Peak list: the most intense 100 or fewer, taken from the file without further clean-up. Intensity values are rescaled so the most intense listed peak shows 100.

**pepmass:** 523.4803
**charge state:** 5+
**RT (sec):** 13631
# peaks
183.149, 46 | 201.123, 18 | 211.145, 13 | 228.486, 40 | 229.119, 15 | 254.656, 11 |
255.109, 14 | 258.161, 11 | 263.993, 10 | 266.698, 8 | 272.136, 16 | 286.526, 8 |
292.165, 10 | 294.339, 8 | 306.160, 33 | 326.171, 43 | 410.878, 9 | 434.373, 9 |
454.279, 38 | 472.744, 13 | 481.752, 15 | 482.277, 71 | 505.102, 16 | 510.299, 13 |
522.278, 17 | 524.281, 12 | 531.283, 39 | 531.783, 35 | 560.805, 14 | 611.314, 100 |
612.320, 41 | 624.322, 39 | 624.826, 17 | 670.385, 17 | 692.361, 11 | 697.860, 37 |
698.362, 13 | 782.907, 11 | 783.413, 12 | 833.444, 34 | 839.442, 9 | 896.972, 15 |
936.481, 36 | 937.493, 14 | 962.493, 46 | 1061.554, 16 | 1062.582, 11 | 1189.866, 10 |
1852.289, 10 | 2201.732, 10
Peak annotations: int PI-CO 183.15; int LD-CO 201.12; int PI 211.15; int LD 229.12; b2-NH3 255.11; b2 272.14; b5²⁺ 306.16; int PLD 326.17; a4 454.28; y7-H2O²⁺ 472.74; y7²⁺ 481.75; b4 482.28; int VMRH 524.28; y8²⁺ 531.28; y8²⁺ 13C 531.78; b10²⁺ 560.81; b5 611.31; b5 13C 612.32; y9²⁺ 624.32; y9²⁺ 13C 624.83; y5 670.39; y10²⁺ 697.86; y10²⁺ 13C 698.36; y12²⁺ 782.91; y12²⁺ 13C 783.41; y6 833.44; y13²⁺ 839.44; y14²⁺ 896.97; b8 936.48; y7 962.49; y8 1061.55
Possible identities:
- DRPIEPLDLAVFWVEYVMRHK, probability 99%
Mass error: +3.0 ppm
Matched intensity: 79%
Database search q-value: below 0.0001

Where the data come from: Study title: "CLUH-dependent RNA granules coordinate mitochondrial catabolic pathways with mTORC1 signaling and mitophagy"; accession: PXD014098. The specimen is from Mus musculus. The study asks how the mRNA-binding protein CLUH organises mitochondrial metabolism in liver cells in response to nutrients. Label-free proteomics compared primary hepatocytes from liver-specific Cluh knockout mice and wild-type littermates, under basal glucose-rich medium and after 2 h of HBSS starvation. Recorded for this sample: material: primary hepatocytes; genotype: liver-specific Cluh knockout. Peptides were generated by digestion with trypsin. Measured on Q Exactive (HCD).